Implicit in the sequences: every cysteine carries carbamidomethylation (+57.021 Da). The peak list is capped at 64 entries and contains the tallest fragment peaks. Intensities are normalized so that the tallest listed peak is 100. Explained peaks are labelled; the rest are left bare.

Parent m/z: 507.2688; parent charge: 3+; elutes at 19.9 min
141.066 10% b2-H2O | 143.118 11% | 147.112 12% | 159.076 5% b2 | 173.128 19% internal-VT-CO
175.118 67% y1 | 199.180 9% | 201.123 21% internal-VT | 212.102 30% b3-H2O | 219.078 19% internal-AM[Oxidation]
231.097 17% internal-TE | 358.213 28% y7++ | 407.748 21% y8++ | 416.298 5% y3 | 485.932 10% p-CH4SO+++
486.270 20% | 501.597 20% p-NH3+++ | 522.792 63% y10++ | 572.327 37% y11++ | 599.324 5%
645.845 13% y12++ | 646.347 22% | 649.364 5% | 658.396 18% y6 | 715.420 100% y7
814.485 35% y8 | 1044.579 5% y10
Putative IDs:
* GTAM[Oxidation]VTEVGGGQLKR (almost certain, 99%)
Modified residues: oxidation on M4
Elemental formula: C62H110N20O22S
Calculated mass: 1518.7824 Da
Bond coverage: 9 of 14
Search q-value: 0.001
Precursor neutral mass: 1518.785 Da
Order not shown by the fragments: G1-T2, T6-E7, G10-Q12, L13-K14

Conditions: Digestion of the proteins employed trypsin. Data were collected on Q Exactive HF.